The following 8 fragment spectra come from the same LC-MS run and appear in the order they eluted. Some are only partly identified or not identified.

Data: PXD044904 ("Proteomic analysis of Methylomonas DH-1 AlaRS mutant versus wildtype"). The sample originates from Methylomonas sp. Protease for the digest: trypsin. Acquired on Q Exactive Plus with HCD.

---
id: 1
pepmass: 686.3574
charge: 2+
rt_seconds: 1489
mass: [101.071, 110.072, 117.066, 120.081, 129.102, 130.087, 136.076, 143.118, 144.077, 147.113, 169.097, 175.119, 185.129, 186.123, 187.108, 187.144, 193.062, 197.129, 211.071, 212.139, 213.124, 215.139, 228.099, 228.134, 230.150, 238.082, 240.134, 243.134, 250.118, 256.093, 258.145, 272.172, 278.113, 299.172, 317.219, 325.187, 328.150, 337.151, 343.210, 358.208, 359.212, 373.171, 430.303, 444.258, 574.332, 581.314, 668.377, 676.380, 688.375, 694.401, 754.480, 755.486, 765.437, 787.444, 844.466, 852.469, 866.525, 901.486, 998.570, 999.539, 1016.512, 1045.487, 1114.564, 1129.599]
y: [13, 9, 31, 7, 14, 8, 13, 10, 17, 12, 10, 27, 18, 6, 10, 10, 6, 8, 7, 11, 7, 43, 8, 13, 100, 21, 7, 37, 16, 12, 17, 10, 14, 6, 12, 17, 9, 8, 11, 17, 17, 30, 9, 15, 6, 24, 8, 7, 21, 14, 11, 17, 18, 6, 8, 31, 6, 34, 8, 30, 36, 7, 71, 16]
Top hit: LEIDGGVNTANIR
Assignment confidence: 90%
Peak identities: 175.119: y1 | 215.139: a2 | 243.134: b2 | 299.172: ANI internal | 574.332: y5 | 688.375: y6 | 787.444: y7 | 844.466: y8 | 901.486: y9 | 1016.512: y10 | 1129.599: y11

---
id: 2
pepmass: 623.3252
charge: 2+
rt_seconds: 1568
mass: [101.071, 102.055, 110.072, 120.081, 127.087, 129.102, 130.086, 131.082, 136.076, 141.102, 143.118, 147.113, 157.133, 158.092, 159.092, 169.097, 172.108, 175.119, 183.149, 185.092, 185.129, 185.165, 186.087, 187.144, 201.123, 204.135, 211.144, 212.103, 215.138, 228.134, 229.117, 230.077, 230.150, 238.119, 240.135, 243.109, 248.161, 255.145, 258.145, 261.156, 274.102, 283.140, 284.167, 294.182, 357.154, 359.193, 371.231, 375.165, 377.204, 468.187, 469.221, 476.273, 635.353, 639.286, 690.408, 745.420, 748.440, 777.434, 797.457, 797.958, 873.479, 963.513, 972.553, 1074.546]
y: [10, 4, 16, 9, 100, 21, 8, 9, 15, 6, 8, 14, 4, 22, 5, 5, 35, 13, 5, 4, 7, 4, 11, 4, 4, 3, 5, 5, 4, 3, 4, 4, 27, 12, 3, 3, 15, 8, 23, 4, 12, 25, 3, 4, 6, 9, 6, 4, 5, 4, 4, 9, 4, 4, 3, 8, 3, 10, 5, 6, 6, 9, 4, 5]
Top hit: (cam)-TDVQGSLEALR
Assignment confidence: 20%
Other candidates: TD(cam)VQGSLEALR (confidence 20%)
Peak identities, assuming the first: 101.071: imm. Q | 102.055: imm. E | 131.082: a1 | 158.092: y1-NH3 | 175.119: y1 | 274.102: b2 | 745.420: y7 | 873.479: y8 | 972.553: y9

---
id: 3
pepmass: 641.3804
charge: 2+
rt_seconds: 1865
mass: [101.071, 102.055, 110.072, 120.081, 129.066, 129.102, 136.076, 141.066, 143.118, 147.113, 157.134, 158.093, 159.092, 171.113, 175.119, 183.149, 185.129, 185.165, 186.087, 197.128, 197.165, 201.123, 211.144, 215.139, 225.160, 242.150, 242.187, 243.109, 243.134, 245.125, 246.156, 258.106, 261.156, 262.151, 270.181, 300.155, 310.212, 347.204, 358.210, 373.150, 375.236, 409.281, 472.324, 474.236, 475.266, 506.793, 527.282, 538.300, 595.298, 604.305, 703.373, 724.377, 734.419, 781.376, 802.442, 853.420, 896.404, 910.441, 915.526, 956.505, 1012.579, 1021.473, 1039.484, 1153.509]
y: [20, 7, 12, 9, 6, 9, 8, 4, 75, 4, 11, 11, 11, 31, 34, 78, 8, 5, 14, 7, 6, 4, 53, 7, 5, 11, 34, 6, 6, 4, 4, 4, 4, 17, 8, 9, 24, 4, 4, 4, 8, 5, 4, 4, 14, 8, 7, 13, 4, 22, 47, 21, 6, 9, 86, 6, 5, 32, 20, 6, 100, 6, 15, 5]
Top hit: GLVPIVVEQTAR
Assignment confidence: 99%
Peak identities: 101.071: imm. Q | 102.055: imm. E | 143.118: a2 | 158.093: y1-NH3 | 171.113: b2 | 175.119: y1 | 183.149: PI-CO internal | 197.128: VP internal | 211.144: PI internal | 242.187: a3 | 246.156: y2 | 258.106: EQ internal | 270.181: b3 | 310.212: LVP internal | 347.204: y3 | 409.281: VPIV internal | 475.266: y4 | 506.793: y9^2+ | 604.305: y5 | 703.373: y6 | 802.442: y7 | 915.526: y8 | 1012.579: y9

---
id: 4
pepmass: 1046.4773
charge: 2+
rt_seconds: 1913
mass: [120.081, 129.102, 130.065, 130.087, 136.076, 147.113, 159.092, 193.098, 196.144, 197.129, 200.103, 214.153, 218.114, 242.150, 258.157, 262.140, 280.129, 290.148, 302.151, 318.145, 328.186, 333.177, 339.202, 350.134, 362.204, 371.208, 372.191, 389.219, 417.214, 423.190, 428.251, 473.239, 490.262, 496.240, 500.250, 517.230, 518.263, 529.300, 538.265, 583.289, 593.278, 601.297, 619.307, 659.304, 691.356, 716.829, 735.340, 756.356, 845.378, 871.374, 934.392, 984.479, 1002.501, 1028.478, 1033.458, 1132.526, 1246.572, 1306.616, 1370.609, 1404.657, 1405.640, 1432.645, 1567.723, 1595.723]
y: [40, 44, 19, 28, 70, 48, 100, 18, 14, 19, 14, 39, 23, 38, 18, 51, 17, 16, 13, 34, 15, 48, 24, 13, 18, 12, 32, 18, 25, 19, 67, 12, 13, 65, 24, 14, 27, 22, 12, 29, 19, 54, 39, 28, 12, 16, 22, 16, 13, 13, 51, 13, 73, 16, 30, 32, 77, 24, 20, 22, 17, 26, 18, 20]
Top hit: QIFATC(cam)PSDSIDYAVM(ox)EK isolated at M+1
Assignment confidence: 90%
Peak identities: 120.081: imm. F | 129.102: y1-H2O | 130.087: y1-NH3 | 136.076: imm. Y | 147.113: y1 | 214.153: a2 | 242.150: b2 | 350.134: DYA internal | 371.208: b3-H2O | 372.191: b3-NH3 | 389.219: b3 | 423.190: y3 | 529.300: y5-CH4SO | 756.356: y6 | 871.374: y7 | 984.479: y8 | 1306.616: y12-CH4SO | 1370.609: y12

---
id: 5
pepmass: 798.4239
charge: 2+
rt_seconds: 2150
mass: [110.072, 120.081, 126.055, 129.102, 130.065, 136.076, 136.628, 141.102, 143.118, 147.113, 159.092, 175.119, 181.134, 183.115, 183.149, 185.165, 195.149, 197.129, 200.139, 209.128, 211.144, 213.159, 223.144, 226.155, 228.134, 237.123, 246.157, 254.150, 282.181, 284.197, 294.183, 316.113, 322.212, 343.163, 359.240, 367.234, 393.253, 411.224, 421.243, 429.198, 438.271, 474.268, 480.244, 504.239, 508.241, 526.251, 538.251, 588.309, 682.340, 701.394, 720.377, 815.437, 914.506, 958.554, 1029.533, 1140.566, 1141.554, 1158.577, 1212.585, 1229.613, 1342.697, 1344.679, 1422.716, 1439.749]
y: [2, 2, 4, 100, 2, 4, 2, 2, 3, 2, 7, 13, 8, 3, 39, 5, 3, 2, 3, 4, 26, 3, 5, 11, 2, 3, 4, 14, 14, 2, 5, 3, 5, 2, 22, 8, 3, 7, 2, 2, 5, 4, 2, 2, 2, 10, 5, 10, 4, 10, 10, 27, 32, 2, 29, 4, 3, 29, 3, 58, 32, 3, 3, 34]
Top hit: (cam)-VPLAEDVNLNDLAR
Assignment confidence: 60%
Other candidates: (cam)-VPLAEDVNINDLAR (confidence 25%)
Peak identities, assuming the first: 129.102: a1 | 175.119: y1 | 183.149: PL-CO internal | 200.139: NL-CO internal | 211.144: PL internal | 226.155: a2 | 228.134: NL internal | 246.157: y2 | 254.150: b2 | 282.181: PLA internal | 316.113: AED internal | 343.163: LND internal | 359.240: y3 | 367.234: b3 | 411.224: PLAE internal | 429.198: LAED internal | 438.271: b4 | 474.268: y4 | 526.251: PLAED internal | 588.309: y5 | 682.340: b6 | 701.394: y6 | 720.377: y13^2+ | 815.437: y7 | 914.506: y8 | 1029.533: y9 | 1140.566: y10-H2O | 1141.554: y10-NH3 | 1158.577: y10 | 1212.585: y11-NH3 | 1229.613: y11 | 1342.697: y12 | 1422.716: y13-NH3 | 1439.749: y13

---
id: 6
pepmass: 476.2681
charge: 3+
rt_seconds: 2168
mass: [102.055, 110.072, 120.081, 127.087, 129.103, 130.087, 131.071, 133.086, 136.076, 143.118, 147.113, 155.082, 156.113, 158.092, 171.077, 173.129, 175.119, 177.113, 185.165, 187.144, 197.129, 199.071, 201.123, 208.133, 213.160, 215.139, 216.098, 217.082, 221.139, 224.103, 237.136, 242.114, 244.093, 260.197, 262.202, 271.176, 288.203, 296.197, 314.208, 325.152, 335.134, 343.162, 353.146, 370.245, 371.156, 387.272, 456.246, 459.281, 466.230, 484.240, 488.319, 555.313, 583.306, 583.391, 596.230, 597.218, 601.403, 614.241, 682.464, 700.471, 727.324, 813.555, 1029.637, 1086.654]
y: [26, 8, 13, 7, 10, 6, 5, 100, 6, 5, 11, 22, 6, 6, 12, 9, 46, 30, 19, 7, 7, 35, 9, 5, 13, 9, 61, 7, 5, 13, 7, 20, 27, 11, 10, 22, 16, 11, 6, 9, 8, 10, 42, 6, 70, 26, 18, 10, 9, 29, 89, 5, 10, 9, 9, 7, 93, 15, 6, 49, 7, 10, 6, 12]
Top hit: (cam)-GEPGSEIVLTVIR
Assignment confidence: 65%
Other candidates: GE(cam)PGSEIVLTVIR (confidence 5%)
Peak identities, assuming the first: 102.055: imm. E | 127.087: PG-CO internal | 155.082: PG internal | 158.092: y1-NH3 | 173.129: TV-CO internal | 175.119: y1 | 185.165: IV-CO internal | 187.144: LT-CO internal | 197.129: LT-H2O internal | 199.071: SE-H2O internal | 201.123: TV internal | 213.160: IV internal | 215.139: LT internal | 216.098: a2 | 217.082: SE internal | 224.103: PGS-H2O internal | 242.114: PGS internal | 244.093: b2 | 271.176: y2-NH3 | 288.203: y2 | 296.197: VLT-H2O internal | 314.208: VLT internal | 370.245: y3-NH3 | 371.156: EPGS internal | 387.272: y3 | 484.240: PGSEI internal | 488.319: y4 | 583.306: PGSEIV internal | 583.391: y5-H2O | 596.230: b6-H2O | 601.403: y5 | 614.241: b6 | 682.464: y6-H2O | 700.471: y6 | 727.324: b7 | 813.555: y7 | 1029.637: y9 | 1086.654: y10

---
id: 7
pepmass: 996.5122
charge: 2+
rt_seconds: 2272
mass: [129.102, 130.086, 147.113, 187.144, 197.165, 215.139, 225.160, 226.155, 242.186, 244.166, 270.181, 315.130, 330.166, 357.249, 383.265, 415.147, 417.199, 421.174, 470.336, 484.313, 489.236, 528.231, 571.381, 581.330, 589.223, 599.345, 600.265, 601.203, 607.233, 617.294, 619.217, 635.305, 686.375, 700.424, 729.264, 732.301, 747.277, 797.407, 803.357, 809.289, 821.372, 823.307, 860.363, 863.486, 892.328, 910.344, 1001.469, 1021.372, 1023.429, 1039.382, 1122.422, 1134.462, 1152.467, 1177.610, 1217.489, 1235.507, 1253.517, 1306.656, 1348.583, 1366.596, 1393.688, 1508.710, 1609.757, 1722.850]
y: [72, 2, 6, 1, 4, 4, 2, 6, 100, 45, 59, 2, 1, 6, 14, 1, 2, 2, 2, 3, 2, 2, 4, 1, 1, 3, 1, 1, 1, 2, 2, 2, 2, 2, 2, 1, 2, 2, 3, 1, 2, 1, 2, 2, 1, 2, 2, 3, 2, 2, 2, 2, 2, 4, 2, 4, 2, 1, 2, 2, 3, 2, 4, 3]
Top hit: (cam)-VIITDSEGEQYETLIPK
Assignment confidence: 75%
Peak identities: 129.102: a1 | 130.086: y1-NH3 | 147.113: y1 | 187.144: IT-CO internal | 215.139: IT internal | 226.155: y2-H2O | 242.186: a2 | 244.166: y2 | 270.181: b2 | 315.130: GEQ internal | 330.166: ITD internal | 357.249: y3 | 383.265: b3 | 417.199: ITDS internal | 421.174: EQY internal | 470.336: y4 | 484.313: b4 | 571.381: y5 | 581.330: b5-H2O | 599.345: b5 | 686.375: b6 | 700.424: y6 | 797.407: b7-H2O | 863.486: y7 | 1001.469: b9 | 1177.610: y10 | 1306.656: y11 | 1393.688: y12 | 1508.710: y13 | 1609.757: y14 | 1722.850: y15

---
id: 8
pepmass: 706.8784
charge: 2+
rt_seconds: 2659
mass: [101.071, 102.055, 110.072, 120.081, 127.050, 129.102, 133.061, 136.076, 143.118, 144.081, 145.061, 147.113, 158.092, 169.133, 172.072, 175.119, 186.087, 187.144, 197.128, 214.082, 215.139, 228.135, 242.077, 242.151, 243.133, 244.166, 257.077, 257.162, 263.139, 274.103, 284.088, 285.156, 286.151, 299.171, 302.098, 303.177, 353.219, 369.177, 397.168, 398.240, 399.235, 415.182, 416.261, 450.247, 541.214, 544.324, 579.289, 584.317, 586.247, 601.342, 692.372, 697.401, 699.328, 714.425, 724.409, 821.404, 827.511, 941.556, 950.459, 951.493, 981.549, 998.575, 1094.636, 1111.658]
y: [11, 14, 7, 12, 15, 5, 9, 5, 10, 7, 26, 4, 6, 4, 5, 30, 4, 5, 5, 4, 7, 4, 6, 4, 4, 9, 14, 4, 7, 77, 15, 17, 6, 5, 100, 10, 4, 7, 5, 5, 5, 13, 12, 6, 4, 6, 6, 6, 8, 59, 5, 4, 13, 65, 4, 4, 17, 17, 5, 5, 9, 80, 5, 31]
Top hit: (cam)-DEIGNILGQLQR
Assignment confidence: 65%
Other candidates: DE(cam)IGNILGQLQR (confidence 5%)
Peak identities, assuming the first: 101.071: imm. Q | 102.055: imm. E | 145.061: a1 | 158.092: y1-NH3 | 172.072: GN internal | 175.119: y1 | 186.087: GQ internal | 215.139: EI-CO internal | 228.135: NI internal | 242.151: QL internal | 243.133: EI internal | 274.103: a2 | 284.088: b2-H2O | 285.156: IGN internal | 286.151: y2-NH3 | 299.171: LGQ internal | 302.098: b2 | 303.177: y2 | 397.168: b3-H2O | 398.240: IGNI internal | 399.235: y3-NH3 | 415.182: b3 | 416.261: y3 | 544.324: y4 | 584.317: y5-NH3 | 586.247: b5 | 601.342: y5 | 697.401: y6-NH3 | 699.328: b6 | 714.425: y6 | 827.511: y7 | 941.556: y8 | 981.549: y9-NH3 | 998.575: y9 | 1094.636: y10-NH3 | 1111.658: y10